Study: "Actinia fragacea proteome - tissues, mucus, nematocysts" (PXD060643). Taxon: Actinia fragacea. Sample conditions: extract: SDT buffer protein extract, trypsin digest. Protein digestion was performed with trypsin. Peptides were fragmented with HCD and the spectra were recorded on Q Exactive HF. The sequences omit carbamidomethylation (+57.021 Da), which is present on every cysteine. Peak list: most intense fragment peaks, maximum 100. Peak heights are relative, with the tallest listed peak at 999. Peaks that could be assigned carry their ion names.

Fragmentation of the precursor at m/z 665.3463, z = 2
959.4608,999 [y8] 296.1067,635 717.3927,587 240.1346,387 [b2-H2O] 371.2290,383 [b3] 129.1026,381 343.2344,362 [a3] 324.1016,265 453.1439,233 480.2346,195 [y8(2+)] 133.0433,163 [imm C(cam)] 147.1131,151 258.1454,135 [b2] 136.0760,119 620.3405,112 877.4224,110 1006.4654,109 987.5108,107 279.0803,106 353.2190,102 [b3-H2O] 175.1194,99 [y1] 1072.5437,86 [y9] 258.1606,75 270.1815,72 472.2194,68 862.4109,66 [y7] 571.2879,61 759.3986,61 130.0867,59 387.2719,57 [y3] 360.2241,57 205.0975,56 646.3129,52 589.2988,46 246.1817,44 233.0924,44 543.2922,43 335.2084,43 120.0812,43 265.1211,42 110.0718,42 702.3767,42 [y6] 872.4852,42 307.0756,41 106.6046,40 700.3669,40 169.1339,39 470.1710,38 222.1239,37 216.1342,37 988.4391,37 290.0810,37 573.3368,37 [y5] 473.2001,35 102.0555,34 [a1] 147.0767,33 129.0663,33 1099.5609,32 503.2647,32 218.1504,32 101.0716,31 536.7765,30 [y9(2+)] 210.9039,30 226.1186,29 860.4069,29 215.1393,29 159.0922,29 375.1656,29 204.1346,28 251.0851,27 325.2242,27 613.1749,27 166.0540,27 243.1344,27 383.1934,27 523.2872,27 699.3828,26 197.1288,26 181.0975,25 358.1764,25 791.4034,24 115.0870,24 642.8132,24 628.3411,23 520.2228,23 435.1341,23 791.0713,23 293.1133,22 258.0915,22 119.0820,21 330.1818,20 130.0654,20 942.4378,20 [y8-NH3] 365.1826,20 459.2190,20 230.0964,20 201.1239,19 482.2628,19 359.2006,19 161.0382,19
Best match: EKIPCEADVIR (99%)
PTMs: only the fixed ones | Molecular formula: C56H96N16O19S | Error: +1.7 ppm | Explained intensity: 37% | Bond coverage: 7 of 10